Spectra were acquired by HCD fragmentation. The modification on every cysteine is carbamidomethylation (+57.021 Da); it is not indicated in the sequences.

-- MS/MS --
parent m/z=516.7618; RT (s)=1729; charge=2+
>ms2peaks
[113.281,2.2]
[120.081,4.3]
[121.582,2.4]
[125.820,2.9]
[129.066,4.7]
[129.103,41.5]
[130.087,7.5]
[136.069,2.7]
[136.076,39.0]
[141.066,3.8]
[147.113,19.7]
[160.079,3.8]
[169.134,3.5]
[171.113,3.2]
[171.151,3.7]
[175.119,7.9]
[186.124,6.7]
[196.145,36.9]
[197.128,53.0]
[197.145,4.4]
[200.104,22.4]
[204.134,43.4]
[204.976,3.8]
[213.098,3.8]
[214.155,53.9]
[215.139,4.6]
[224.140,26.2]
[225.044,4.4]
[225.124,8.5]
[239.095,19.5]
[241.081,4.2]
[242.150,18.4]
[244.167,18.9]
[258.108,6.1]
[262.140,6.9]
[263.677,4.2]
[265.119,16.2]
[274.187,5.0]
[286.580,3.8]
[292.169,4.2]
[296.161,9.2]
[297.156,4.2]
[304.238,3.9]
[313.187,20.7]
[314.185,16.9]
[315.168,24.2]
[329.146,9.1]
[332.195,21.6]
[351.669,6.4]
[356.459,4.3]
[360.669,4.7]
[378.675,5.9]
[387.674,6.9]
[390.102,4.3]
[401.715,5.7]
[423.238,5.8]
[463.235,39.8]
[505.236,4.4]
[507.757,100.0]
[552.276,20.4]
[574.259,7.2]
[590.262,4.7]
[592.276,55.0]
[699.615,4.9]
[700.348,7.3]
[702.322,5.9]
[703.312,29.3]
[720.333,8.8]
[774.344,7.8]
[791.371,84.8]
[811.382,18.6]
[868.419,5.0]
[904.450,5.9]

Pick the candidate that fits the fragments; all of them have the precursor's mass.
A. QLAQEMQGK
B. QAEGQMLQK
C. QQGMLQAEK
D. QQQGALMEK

Selected: A, QLAQEMQGK.

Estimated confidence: secure
Annotation: 129.103 y1-H2O; 130.087 y1-NH3; 147.113 y1; 186.124 y2-H2O; 200.104 int. AQ; 204.134 y2; 214.155 a2; 224.140 b2-H2O; 225.124 b2-NH3; 242.150 b2; 258.108 int. QE; 296.161 b3-NH3; 313.187 b3; 314.185 y3-H2O; 315.168 y3-NH3; 329.146 int. AQE; 332.195 y3; 351.669 y6-H2O++; 360.669 y6++; 387.674 y7-NH3++; 423.238 b4-H2O; 463.235 y4; 507.757 precursor-H2O++; 552.276 b5-H2O; 574.259 y5-H2O; 592.276 y5; 702.322 y6-H2O; 703.312 y6-NH3; 720.333 y6; 774.344 y7-NH3; 791.371 y7; 811.382 b7-H2O; 904.450 y8